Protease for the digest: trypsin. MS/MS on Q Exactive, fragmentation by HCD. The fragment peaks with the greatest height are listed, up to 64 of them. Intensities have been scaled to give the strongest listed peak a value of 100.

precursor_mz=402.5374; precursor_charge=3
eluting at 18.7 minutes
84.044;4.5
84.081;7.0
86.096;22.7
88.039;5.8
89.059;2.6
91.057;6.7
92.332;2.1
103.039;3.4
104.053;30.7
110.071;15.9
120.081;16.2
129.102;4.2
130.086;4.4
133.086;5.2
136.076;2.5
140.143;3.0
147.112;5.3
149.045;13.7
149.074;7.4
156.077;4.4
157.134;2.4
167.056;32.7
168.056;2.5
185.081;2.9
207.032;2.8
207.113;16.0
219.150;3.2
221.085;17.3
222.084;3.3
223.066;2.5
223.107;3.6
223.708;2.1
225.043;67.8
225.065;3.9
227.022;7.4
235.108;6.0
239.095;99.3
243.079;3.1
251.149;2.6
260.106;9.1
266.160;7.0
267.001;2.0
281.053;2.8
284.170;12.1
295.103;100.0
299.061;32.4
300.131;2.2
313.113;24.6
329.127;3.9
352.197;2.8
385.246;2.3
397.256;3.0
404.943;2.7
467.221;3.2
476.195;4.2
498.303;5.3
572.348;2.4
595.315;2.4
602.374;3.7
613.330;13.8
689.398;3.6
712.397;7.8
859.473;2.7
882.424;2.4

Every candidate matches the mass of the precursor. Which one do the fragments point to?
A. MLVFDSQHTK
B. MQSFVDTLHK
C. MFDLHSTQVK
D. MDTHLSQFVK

Answer: B
Compare the matched b and y ions: 1 for A, 8 for B, 1 for C and 1 for D.

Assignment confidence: very strong, 99%
Ion assignments: 84.044 [imm Q-NH3], 84.081 [imm K-NH3], 86.096 [imm L/I], 88.039 [imm D], 104.053 [imm M], 110.071 [imm H], 120.081 [imm F], 129.102 [y1-H2O], 130.086 [y1-NH3], 147.112 [y1], 243.079 [b2-NH3], 260.106 [b2], 266.160 [y2-H2O], 284.170 [y2], 329.127 [b3-H2O], 352.197 [internal TLH], 397.256 [y3], 467.221 [internal DTLH], 476.195 [b4-H2O], 498.303 [y4], 595.315 [y5-H2O], 613.330 [y5], 712.397 [y6], 859.473 [y7]